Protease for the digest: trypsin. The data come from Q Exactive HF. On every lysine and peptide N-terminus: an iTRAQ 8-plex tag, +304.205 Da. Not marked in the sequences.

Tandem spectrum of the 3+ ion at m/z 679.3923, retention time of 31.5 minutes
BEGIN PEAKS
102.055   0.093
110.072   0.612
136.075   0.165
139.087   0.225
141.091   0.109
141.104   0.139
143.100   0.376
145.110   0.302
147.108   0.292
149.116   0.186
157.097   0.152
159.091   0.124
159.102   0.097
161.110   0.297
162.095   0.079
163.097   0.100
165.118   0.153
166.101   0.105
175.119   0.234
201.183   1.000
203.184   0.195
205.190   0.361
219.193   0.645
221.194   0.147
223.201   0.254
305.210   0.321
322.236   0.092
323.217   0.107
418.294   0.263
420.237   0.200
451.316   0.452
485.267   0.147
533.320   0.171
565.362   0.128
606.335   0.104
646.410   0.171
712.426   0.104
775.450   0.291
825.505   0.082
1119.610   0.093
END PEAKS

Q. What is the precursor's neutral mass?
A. 2035.155 Da, i.e. (m/z − 1.00728) × 3.

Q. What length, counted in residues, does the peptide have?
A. Its length is 12 residues.

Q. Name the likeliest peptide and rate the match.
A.
1. DIIEHGIELFNK	confident, 99%

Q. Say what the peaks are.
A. imm. E = 102.055 | imm. H = 110.072 | whole tag = 305.210 | b1 = 420.237 | y1 = 451.316 | b6++ = 485.267 | b2 = 533.320 | y2 = 565.362 | b8++ = 606.335 | b3 = 646.410 | y3 = 712.426 | b4 = 775.450 | y4 = 825.505